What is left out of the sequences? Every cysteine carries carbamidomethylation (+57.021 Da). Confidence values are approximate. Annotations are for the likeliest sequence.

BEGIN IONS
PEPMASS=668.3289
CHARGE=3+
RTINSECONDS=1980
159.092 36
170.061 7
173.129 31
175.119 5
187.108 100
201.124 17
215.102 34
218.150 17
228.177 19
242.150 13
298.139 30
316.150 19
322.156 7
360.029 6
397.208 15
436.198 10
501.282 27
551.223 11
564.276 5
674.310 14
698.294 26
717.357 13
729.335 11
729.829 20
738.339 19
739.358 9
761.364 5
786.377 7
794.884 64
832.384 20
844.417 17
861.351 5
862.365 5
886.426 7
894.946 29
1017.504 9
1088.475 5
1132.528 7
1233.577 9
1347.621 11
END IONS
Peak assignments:
imm W 159.092
a2 187.108
y2-NH3 201.124
b2 215.102
y2 218.150
internal-LQ 242.150
b3-H2O 298.139
b3 316.150
b4-H2O 397.208
y4 501.282
y12++ 674.310
y6 717.357
y13-H2O++ 729.335
y13-NH3++ 729.829
y13++ 738.339
y14-NH3++ 786.377
y14++ 794.884
y7 832.384
y15++ 844.417
y16-NH3++ 886.426
y16++ 894.946
y9 1017.504
y10 1132.528
y11 1233.577
y12 1347.621
ID: DVTVLQNTDGKN(+0.98)SEPWAK (prob. 0.99)
Mods: deamidation on N12
Error: +0.3 ppm
Explained intensity: 78%
Bond coverage: 12 of 17
Protein's organism: Equus caballus
Neutral mass: 2001.965 Da

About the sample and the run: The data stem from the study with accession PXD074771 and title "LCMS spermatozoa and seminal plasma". The sample under study is from Equus caballus. Proteins were proteolysed with trypsin. Tandem mass spectra were obtained on Q Exactive HF by means of HCD fragmentation.